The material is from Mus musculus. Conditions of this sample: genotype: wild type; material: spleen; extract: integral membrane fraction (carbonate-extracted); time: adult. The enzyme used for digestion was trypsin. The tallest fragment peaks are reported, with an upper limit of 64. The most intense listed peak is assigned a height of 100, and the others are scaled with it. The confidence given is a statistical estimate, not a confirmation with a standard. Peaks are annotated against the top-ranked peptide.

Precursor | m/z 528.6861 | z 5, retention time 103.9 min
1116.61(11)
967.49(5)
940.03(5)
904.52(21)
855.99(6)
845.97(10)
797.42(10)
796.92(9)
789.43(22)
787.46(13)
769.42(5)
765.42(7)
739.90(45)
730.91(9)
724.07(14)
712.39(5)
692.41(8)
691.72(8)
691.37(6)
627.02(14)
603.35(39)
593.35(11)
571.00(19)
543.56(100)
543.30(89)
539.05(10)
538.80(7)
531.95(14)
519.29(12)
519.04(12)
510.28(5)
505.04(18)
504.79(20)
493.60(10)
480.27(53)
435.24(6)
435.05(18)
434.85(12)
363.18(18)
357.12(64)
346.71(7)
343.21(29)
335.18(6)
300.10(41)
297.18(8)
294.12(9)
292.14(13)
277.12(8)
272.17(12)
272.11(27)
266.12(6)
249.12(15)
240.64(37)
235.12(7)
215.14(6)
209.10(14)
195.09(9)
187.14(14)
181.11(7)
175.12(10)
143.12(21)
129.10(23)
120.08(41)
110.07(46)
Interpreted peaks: 357.12 b4+; 480.27 y4+; 110.07 immonium H; 300.10 b3+; 603.35 y16+++; 240.64 y4++; 343.21 y3+; 272.11 a3+; 789.43 y7-H2O+; 904.52 y16++; 571.00 y15+++; 363.18 PGHA internal; 187.14 TL-CO internal; 627.02 y17+++; 724.07 y20+++; 209.10 HA internal; 292.14 PGH internal; 787.46 y14++; 272.17 y2+; 593.35 y5+; 175.12 y1+; 195.09 GH internal; 730.91 y13++; 297.18 y5++; 691.72 y19+++; 346.71 y6++; 181.11 HA-CO internal; 235.12 PH internal; 855.99 y15++; 215.14 TL internal; 266.12 GHA internal; 940.03 y17++
Assignment: C[Pyro-carbamidomethyl]GVGLPGHAPHLSRPVTLDVLHAPR, medium, 70%
Neutral mass: 2638.394 Da